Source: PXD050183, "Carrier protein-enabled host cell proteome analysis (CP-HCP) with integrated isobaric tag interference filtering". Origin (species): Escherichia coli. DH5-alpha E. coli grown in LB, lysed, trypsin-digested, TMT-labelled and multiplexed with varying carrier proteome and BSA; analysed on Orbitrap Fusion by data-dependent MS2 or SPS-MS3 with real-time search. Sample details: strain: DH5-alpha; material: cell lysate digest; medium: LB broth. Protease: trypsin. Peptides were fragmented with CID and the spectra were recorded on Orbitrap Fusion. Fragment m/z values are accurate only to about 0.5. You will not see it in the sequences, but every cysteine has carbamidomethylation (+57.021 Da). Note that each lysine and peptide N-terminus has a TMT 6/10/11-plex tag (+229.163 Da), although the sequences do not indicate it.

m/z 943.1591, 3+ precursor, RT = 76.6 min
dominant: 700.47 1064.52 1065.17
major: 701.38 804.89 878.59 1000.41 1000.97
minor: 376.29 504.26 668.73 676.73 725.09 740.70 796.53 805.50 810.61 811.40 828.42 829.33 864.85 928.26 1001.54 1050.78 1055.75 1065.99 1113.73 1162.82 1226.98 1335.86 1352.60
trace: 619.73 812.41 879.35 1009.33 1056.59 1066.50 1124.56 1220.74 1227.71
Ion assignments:
* 376.29 = y1 +K
* 504.26 = y3 +GA
* 700.47 = y5 +PV
* 828.42 = y6 +Q
* 619.73 = b10²⁺
* 740.70 = b12²⁺ +IQ
* 804.89 = b13²⁺ +E
* 878.59 = b14²⁺ +F
* 1000.97 = b16²⁺ +MI
* 1064.52 = b17²⁺ +Q
* 1162.82 = b19²⁺ +PV
* 810.61 = y6-H2O
* 811.40 = y6-NH3
* 796.53 = b6 or b13-NH3²⁺
* 701.38 = y5 iso1
* 812.41 = y6-NH3 iso1
Peptide: GGEHADNNVDIQEFMIQPVGAK
ID confidence: fairly high
Modified residues: only the fixed ones; Share of listed intensity explained: 57%; Bond coverage: 8 of 21; From protein: Enolase (eno, P0A6Q1); Location: 156-177; Organism: Escherichia coli; Order not fixed by the main ion series: G1-D10, I11-Q12, M15-I16, P18-V19, G20-A21